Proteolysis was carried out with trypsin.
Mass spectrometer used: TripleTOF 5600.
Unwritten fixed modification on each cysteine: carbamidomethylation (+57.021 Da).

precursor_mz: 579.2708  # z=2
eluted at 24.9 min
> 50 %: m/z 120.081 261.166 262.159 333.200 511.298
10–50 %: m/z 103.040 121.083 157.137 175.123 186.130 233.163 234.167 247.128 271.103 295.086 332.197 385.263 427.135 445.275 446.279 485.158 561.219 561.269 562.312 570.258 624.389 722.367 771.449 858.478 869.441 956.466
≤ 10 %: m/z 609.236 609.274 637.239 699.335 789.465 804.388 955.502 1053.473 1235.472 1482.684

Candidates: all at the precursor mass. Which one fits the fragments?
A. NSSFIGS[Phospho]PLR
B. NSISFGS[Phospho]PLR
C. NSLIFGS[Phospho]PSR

The answer is A, NSSFIGS[Phospho]PLR. The b and y ion matches total 5 for A, 3 for B and 1 for C.

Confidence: confident, 99%
Explained peaks:
y5-H3PO4	511.298
Imm-F	120.081
y6	722.367
y8-H3PO4	858.478
y7-H3PO4	771.449
y6-H3PO4	624.389
y8	956.466
b3-H2O	271.103
y3	385.263
precursor-H2O++	570.258
y7	869.441
Imm-F 13C	121.083
y1	175.123
y5	609.274